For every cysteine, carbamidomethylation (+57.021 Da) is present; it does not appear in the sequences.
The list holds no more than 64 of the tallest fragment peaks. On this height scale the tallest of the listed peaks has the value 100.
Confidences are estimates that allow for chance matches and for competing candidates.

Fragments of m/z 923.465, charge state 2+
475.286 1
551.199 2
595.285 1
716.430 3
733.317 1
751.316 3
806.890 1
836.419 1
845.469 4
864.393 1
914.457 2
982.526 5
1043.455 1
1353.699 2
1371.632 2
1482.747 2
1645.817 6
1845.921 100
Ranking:
* SIYEEELHELQSQIK (confidence 0.99)
Mods: none | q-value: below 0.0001 | Source protein: Keratin 8 (LOC116040792, A0A8C9ZYW2) | Order not fixed by the main ion series: S1-I2, L10-Q11, S12-K15
Explained peaks:
mz,ion
475.29,y4
551.20,internal YEEE
716.43,y6
733.32,b6-H2O
751.32,b6
845.47,y7
864.39,b7
914.46,parent-H2O 2+
982.53,y8
1353.70,y11
1371.63,b11
1482.75,y12
1645.82,y13
1845.92,parent

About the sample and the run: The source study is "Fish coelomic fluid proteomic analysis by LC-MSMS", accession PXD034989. Digestion of the proteins employed trypsin. Spectra from timsTOF Pro.